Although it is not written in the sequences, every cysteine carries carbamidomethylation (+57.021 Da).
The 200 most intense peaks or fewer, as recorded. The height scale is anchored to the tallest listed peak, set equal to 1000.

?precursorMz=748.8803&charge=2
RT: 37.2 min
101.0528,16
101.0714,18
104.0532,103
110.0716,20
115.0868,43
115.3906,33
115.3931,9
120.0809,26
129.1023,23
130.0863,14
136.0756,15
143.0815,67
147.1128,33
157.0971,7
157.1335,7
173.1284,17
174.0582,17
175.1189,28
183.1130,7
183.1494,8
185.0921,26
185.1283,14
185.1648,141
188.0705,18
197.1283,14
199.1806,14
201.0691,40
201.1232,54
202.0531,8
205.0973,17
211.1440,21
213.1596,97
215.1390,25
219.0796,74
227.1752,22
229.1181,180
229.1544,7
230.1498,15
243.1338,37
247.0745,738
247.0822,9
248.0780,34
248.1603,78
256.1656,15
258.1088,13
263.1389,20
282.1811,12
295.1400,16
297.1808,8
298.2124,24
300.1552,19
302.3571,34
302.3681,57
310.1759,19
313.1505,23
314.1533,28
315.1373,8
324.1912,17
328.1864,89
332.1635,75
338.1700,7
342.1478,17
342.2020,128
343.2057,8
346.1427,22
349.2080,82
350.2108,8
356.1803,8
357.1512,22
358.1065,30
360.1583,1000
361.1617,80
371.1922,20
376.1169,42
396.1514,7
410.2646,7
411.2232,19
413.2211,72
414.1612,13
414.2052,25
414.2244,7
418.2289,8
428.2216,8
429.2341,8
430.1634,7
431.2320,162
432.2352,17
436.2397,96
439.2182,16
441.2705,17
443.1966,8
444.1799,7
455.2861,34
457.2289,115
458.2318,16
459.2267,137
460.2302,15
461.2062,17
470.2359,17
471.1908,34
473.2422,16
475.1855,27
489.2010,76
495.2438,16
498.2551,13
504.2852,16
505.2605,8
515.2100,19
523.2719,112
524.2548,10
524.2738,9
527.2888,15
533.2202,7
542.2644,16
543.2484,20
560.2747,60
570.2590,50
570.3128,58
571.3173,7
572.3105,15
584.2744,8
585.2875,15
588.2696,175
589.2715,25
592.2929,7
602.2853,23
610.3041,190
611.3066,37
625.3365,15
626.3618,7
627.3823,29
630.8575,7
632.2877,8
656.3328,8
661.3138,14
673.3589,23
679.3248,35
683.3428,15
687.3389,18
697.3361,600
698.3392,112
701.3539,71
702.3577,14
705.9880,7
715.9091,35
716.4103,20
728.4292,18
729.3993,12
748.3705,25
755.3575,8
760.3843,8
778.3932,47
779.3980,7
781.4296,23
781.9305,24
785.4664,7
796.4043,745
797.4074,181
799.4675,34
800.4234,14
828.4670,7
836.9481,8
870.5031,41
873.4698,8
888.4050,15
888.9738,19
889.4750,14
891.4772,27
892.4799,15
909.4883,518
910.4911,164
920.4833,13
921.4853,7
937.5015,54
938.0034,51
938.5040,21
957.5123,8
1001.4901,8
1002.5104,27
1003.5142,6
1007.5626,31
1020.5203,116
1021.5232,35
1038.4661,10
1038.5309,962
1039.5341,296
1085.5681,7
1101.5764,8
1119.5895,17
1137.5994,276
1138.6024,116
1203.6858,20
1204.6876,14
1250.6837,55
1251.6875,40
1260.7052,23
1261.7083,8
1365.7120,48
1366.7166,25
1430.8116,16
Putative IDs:
  MDLVEIVSSSSTTK (0.99)
Calculated mass: 1495.7440 Da
Intensity explained: 79%
Fragment matches:
- 104.05: imm. M
- 129.10: y1-H2O
- 130.09: y1-NH3
- 147.11: y1
- 185.16: internal LV-CO
- 201.12: internal DL-CO
- 213.16: internal LV
- 215.14: internal EI-CO
- 219.08: a2
- 229.12: internal DL
- 230.15: y2-H2O
- 243.13: internal EI
- 247.07: b2
- 248.08: b2 13C
- 248.16: y2
- 324.19: internal LVE-H2O
- 328.19: internal DLV
- 332.16: a3
- 342.15: b3-H2O
- 342.20: internal LVE
- 343.21: internal LVE 13C
- 349.21: y3
- 350.21: y3 13C
- 360.16: b3
- 361.16: b3 13C
- 418.23: y4-H2O
- 429.23: internal EIVS
- 431.23: a4
- 432.24: a4 13C
- 436.24: y4
- 441.27: internal VEIV
- 455.29: internal LVEI
- 457.23: internal DLVE
- 458.23: internal DLVE 13C
- 459.23: b4
- 460.23: b4 13C
- 505.26: y5-H2O
- 523.27: y5
- 524.27: y5 13C
- 560.27: a5
- 570.26: b5-H2O
- 588.27: b5
- 589.27: b5 13C
- 592.29: y6-H2O
- 610.30: y6
- 611.31: y6 13C
- 673.36: a6
- 679.32: y7-H2O
- 683.34: b6-H2O
- 697.34: y7
- 698.34: y7 13C
- 701.35: b6
- 702.36: b6 13C
- 778.39: y8-H2O
- 779.40: y8-H2O 13C
- 796.40: y8
- 797.41: y8 13C
- 800.42: b7
- 891.48: y9-H2O
- 892.48: y9-H2O 13C
- 909.49: y9
- 910.49: y9 13C
- 1020.52: y10-H2O
- 1021.52: y10-H2O 13C
- 1038.53: y10
- 1039.53: y10 13C
- 1119.59: y11-H2O
- 1137.60: y11
- 1138.60: y11 13C
- 1250.68: y12
- 1251.69: y12 13C
- 1365.71: y13
- 1366.72: y13 13C
Probably co-isolated: ILALQEVIANQQR (2+), giving y1 175.12, b2 227.18, b3 298.21, y6 729.40, y7 828.47, y8 957.51, y9 1085.57

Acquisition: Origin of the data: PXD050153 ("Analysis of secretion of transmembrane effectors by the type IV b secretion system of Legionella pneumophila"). Origin (species): Legionella pneumophila. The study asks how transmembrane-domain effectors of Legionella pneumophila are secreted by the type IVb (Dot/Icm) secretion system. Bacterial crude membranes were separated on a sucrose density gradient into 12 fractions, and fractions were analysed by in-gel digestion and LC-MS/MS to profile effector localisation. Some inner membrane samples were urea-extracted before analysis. Proteolytic enzyme: trypsin. The instrument was Q Exactive, and the fragmentation method was HCD.